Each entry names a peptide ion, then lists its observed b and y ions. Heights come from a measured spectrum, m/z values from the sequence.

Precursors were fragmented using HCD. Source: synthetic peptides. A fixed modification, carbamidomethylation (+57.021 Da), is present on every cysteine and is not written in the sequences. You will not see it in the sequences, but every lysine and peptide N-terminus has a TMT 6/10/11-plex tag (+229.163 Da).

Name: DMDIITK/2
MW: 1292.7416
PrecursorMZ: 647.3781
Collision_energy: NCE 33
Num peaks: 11
345.197 999 b1
376.276 190 y1
476.238 50 b2
477.323 170 y2
590.407 110 y3
591.265 310 b3
703.492 240 y4
704.349 80 b4
817.433 80 b5
918.480 30 b6
949.559 440 y6

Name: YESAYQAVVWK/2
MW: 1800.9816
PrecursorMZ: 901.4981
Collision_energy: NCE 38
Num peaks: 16
376.276 999 y1
393.234 270 b1
522.276 370 b2
562.355 759 y2
609.308 340 b3
661.423 420 y3
680.345 470 b4
760.492 170 y4
831.529 190 y5
843.409 390 b5
959.588 110 y6
971.467 400 b6
1042.504 450 b7
1122.651 100 y7
1141.573 310 b8
1240.641 160 b9

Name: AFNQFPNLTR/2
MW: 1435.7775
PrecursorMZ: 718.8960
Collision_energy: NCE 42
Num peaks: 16
175.119 959 y1
276.167 180 y2
300.677 20 y5++
301.207 999 b1
389.251 100 y3
448.276 410 b2
503.294 40 y4
562.319 470 b3
600.346 250 y5
690.377 569 b4
747.415 80 y6
837.446 180 b5
875.473 40 y7
989.516 60 y8
1048.541 40 b7
1136.585 50 y9